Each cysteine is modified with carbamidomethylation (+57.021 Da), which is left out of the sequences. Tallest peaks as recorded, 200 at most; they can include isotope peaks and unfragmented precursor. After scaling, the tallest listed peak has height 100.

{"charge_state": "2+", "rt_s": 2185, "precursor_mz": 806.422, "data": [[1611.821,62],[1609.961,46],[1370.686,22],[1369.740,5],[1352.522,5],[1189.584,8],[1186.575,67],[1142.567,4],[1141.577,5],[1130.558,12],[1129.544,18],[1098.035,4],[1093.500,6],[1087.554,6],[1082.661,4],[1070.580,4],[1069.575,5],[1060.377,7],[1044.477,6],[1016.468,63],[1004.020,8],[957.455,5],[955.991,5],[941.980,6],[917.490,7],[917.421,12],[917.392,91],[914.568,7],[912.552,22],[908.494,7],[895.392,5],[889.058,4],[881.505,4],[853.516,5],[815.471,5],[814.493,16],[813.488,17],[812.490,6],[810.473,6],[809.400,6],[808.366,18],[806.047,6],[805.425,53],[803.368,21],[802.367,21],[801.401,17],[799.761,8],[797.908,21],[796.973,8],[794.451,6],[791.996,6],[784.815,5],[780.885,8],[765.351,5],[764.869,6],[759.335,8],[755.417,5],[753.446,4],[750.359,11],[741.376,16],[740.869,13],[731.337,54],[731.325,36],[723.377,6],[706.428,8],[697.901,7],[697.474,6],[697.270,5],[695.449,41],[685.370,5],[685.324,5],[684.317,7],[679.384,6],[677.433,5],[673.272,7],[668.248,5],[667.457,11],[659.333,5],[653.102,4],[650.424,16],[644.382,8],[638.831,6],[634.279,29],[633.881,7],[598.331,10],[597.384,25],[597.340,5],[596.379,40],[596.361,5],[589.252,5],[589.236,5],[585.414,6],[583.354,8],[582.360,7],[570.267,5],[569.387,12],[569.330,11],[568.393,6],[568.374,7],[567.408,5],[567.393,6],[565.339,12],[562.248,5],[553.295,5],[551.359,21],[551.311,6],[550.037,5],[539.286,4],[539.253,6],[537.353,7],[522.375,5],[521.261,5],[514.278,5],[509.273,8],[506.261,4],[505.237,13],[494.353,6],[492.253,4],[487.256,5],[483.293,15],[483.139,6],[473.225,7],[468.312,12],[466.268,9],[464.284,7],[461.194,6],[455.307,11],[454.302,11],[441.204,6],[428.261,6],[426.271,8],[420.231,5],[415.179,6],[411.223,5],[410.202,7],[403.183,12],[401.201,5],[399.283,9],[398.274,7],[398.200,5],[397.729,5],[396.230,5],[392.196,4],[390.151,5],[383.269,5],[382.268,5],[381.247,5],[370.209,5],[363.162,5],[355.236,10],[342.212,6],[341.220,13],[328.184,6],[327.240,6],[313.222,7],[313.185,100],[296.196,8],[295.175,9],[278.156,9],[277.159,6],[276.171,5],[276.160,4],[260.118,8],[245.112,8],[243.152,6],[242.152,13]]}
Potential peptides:
* LQALGLVDAPEGGDTR (prob. 99%)
Chemical formula: C68H114N20O25; Calculated monoisotopic mass: 1610.8264 Da; Intensity explained: 40%; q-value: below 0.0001; Taxon: Caulobacter vibrioides; Order taken from the database: L1-Q2, G12-D14, T15-R16
Fragment matches: 242.152 [b2] | 276.171 [y2] | 295.175 [b3-18] | 313.185 [b3] | 355.236 [internal ALGL] | 370.209 [internal QALG] | 383.269 [internal LGLV] | 398.274 [a4] | 426.271 [b4] | 466.268 [b5-17] | 483.293 [b5] | 505.237 [y5] | 596.379 [b6] | 597.384 [b6 isotope] | 634.279 [y6] | 677.433 [b7-18] | 695.449 [b7] | 731.337 [y7] | 740.869 [y15-18^2] | 741.376 [y15-17^2] | 797.908 [parent-17^2] | 802.367 [y8] | 803.368 [y8 isotope] | 810.473 [b8] | 853.516 [a9] | 881.505 [b9] | 917.392 [y9] | 1016.468 [y10] | 1129.544 [y11] | 1186.575 [y12] | 1370.686 [y14]

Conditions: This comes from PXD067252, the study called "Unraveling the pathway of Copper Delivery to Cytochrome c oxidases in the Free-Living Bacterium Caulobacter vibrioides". Source organism: Caulobacter vibrioides NA1000. The sample: strain: NA1000; material: whole cells. enzyme=trypsin. Spectra were acquired on timsTOF Pro.